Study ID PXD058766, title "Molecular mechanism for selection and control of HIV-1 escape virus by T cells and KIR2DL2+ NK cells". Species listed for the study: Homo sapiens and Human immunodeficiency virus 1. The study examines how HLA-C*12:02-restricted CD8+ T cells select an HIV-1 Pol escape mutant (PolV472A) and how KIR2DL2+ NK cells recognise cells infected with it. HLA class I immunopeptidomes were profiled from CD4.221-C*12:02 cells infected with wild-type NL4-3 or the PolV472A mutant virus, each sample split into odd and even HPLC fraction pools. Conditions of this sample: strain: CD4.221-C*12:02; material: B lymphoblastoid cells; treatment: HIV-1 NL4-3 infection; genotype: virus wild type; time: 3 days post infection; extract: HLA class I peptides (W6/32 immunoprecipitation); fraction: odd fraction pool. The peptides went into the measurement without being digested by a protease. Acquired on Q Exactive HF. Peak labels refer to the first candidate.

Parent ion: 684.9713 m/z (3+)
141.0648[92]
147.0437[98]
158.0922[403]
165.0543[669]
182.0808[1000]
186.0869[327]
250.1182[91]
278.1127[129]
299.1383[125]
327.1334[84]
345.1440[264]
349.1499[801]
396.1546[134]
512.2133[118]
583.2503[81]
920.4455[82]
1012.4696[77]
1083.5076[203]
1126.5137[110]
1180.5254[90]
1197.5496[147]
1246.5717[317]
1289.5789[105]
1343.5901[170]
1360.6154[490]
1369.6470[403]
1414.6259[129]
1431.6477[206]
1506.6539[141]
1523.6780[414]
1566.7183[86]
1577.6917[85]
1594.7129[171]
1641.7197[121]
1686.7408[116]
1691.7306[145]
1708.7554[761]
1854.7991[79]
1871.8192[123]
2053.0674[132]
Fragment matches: 182.0808: y1, 345.1440: y2, 186.0869: b2, 349.1499: b3, 512.2133: b4, 583.2503: b5, 1360.6154: b11, 1431.6477: b12, 1594.7129: b13, 1708.7554: b14, 1871.8192: b15, 327.1334: y2-H2O, 1523.6780: y12-H2O, 1686.7408: y13-H2O, 1343.5901: b11-NH3, 1414.6259: b12-NH3, 1577.6917: b13-NH3, 1691.7306: b14-NH3, 1854.7991: b15-NH3, 158.0922: a2, 1566.7183: a13, 250.1182: int YN-CO, 278.1127: int YN
Ranked matches:
- NAYYAKKDYNEAYNYY (prob. 99%)
PTMs: none | Error: +0.9 ppm | Source protein: DnaJ homolog subfamily C member 7 (DNAJC7, Q99615) | Residues: 36-51 | Neutral mass: 2051.892 Da | Residues the ladder does not order: N1-A2, K6-E11